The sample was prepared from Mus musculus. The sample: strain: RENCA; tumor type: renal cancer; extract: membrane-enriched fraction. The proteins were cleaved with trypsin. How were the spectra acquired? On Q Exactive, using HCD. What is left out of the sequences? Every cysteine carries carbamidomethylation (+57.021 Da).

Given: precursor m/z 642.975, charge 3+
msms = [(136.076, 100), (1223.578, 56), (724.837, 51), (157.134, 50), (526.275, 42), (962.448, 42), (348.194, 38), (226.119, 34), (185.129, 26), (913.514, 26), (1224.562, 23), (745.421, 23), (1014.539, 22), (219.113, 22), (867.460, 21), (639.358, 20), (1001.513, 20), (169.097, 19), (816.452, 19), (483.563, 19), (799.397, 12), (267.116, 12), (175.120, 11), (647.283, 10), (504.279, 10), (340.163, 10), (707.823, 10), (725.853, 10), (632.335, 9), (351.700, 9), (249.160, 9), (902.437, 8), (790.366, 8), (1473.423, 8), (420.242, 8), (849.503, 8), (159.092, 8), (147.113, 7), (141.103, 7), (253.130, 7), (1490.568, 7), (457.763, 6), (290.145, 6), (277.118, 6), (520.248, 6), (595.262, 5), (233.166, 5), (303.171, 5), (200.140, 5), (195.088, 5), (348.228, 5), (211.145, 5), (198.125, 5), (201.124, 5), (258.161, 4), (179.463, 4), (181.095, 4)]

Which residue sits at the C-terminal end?
Arginine, symbol R.

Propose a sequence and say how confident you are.
AIYMPQNFYCIHVDR
Confidence: 0.99

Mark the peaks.
136.076 -> imm Y | 157.134 -> a2 | 175.120 -> y1 | 185.129 -> b2 | 198.125 -> PQ-28 internal | 226.119 -> PQ internal | 290.145 -> y2 | 340.163 -> PQN internal | 348.194 -> b3 | 526.275 -> y4 | 639.358 -> y5 | 724.837 -> y11^2 | 790.366 -> y12^2 | 799.397 -> y6 | 962.448 -> y7 | 1223.578 -> y9

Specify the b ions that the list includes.
b2 and b3.

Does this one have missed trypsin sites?
Missed cleavages: none.